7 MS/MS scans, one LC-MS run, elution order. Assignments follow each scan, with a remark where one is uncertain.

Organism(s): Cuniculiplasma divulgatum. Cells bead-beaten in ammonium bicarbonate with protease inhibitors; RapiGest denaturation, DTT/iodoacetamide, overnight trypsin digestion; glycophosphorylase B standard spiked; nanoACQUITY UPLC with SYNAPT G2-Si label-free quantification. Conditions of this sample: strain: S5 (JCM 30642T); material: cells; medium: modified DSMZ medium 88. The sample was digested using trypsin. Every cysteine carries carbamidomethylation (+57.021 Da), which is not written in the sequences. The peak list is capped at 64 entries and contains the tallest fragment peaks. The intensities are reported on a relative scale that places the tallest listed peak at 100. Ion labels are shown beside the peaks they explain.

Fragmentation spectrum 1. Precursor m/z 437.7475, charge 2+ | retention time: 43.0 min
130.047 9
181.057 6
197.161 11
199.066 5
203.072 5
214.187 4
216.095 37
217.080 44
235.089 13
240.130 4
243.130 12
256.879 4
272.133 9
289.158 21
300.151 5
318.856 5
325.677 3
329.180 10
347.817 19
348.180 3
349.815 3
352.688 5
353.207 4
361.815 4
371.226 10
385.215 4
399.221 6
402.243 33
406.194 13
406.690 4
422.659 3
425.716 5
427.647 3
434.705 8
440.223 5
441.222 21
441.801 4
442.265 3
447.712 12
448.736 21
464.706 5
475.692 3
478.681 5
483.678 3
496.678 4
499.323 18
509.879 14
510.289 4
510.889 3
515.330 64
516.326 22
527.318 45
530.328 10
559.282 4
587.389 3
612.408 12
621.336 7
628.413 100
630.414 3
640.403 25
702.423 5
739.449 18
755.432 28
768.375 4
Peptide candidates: unidentified

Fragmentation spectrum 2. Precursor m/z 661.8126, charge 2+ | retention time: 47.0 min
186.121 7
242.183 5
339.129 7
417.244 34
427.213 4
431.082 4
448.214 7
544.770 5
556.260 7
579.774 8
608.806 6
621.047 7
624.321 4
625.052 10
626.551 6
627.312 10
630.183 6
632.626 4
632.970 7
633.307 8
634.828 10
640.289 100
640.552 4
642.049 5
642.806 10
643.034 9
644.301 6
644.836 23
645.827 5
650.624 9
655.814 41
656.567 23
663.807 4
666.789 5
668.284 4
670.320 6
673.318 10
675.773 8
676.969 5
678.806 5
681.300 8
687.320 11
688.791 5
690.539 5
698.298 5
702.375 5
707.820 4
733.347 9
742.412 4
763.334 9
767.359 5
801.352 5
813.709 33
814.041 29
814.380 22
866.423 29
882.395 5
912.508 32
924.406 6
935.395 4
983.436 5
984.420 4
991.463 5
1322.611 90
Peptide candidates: no confident match

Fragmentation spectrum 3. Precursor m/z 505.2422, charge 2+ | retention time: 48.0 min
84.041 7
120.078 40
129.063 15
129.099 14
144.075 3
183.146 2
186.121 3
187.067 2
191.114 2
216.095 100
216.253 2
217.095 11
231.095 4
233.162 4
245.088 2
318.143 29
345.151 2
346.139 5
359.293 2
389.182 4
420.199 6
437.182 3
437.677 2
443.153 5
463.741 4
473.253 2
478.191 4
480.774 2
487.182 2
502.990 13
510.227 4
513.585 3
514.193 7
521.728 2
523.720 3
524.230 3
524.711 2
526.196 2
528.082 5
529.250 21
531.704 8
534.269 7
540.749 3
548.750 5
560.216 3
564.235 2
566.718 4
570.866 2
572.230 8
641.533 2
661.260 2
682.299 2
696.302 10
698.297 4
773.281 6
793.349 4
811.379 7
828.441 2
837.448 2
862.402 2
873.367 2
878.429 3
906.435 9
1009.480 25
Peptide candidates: none found

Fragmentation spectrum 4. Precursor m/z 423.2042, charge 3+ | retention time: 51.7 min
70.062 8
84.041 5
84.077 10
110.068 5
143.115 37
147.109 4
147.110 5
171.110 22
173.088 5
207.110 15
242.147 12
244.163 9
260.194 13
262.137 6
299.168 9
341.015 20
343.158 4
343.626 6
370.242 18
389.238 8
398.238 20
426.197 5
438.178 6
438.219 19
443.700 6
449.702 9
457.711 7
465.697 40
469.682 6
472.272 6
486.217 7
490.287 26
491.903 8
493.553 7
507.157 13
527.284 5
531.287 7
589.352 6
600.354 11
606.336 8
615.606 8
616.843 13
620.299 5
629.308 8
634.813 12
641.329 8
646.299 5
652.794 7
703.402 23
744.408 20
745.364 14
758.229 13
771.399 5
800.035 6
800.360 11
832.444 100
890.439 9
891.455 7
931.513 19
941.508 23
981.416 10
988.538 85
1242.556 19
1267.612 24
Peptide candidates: no reliable match

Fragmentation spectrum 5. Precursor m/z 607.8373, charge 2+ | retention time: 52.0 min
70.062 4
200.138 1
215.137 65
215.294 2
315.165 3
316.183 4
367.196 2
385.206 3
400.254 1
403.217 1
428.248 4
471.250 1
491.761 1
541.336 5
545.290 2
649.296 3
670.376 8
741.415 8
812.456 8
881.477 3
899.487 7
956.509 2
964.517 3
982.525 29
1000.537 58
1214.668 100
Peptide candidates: no reliable match

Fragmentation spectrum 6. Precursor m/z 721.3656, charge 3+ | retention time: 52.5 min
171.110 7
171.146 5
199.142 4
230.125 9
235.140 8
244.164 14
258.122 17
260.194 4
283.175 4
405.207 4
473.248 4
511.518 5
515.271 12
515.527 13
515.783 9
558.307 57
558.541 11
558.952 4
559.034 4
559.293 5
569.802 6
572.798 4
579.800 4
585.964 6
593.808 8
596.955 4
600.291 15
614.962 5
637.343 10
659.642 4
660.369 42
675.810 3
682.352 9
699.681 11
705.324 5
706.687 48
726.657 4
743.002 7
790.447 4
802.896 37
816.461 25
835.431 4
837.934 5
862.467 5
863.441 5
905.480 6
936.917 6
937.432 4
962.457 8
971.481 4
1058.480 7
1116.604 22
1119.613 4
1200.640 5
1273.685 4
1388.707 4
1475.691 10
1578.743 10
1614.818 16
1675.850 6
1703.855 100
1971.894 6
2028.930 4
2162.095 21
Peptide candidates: not identified

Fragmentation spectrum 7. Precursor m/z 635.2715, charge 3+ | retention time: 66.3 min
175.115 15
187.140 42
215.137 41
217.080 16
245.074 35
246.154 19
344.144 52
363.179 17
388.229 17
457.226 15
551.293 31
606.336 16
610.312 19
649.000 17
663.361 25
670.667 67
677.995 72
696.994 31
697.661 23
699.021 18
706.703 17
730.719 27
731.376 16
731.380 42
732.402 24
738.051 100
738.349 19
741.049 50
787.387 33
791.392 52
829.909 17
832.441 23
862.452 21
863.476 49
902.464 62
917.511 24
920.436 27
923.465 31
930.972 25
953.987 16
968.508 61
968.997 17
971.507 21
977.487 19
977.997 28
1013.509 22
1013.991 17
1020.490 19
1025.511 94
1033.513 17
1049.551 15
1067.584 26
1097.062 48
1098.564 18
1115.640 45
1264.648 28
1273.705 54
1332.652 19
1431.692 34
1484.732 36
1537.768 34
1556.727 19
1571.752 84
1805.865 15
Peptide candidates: unidentified